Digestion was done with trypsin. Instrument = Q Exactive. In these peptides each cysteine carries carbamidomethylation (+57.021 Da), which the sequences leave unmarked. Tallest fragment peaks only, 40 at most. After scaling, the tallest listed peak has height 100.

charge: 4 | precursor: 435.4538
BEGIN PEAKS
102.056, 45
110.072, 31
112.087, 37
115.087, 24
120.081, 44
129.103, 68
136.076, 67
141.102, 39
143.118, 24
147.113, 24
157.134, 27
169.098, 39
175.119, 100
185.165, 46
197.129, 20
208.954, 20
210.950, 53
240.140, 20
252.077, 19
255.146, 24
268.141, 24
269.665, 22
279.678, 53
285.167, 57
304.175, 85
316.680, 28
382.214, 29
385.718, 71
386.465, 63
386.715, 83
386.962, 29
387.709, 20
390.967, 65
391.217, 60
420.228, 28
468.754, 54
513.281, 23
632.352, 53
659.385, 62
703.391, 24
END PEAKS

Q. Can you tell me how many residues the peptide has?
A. Length: 13 residues.

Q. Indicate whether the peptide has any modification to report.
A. Yes, as follows: phosphorylation on S5 and phosphorylation on S7.

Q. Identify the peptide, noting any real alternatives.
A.
- QRPRS[Phospho]PS[Phospho]PDRNIR (almost certain)

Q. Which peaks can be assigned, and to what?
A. y1+ = 175.119 | y4++ = 279.678 | y6++ = 385.718 | b2+ = 285.167 | b4++ = 269.665 | y7-H3PO4++ = 420.228 | y8-H3PO4++ = 468.754 | b2-NH3+ = 268.141 | b5-H3PO4++ = 304.175 | imm. R-NH3 = 112.087

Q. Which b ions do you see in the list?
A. b2 and b4.